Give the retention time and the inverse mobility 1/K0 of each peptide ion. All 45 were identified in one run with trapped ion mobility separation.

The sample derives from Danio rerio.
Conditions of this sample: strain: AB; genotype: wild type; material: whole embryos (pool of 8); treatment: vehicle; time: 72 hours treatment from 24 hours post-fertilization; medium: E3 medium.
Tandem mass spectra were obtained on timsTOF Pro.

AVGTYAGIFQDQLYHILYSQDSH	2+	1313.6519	67.9	1.311
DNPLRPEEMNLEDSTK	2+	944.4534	67.2	1.117
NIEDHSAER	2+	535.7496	16.1	0.845
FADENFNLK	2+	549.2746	62.7	0.846
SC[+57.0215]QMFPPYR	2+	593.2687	64.4	0.865
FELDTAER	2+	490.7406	57.4	0.804
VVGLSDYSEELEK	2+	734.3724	63.0	0.978
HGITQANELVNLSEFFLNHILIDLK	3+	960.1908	70.1	1.143
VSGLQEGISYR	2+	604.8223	55.5	0.885
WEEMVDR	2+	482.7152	56.7	0.797
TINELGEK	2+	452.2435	23.0	0.762
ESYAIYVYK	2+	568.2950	63.9	0.876
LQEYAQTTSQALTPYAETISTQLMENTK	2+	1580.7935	66.8	1.399
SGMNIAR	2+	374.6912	21.8	0.710
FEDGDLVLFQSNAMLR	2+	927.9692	67.4	1.084
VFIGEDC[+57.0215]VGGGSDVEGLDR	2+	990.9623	62.8	1.110
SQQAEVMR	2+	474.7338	19.3	0.786
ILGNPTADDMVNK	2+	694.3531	57.3	0.934
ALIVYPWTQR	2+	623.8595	67.4	0.917
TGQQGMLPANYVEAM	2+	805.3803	54.3	1.012
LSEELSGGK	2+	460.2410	22.1	0.751
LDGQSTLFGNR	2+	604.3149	62.8	0.885
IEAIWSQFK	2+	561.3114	67.3	0.856
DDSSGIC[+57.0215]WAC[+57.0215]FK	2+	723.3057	63.2	0.935
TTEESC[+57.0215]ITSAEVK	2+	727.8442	50.0	0.955
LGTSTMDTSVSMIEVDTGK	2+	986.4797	64.3	1.126
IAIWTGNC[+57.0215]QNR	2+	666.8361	64.4	0.907
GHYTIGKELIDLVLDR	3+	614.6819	70.1	0.854
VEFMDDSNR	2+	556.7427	53.3	0.860
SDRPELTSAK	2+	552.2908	19.8	0.872
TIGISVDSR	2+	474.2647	57.4	0.801
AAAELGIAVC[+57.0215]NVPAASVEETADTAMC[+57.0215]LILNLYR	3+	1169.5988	69.0	1.227
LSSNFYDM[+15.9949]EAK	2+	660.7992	52.9	0.926
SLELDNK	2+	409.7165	23.5	0.731
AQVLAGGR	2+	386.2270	19.7	0.717
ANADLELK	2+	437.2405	52.9	0.763
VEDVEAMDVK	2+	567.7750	52.5	0.866
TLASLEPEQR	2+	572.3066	56.4	0.833
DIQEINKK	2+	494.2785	19.3	0.803
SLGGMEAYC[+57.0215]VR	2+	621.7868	62.3	0.909
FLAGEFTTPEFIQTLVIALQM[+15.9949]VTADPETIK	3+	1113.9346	69.9	1.192
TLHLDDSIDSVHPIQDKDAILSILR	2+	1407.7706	70.0	1.390
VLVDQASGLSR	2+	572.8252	54.6	0.849
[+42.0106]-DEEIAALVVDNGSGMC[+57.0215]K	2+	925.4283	58.3	1.157
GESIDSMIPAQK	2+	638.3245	57.5	0.890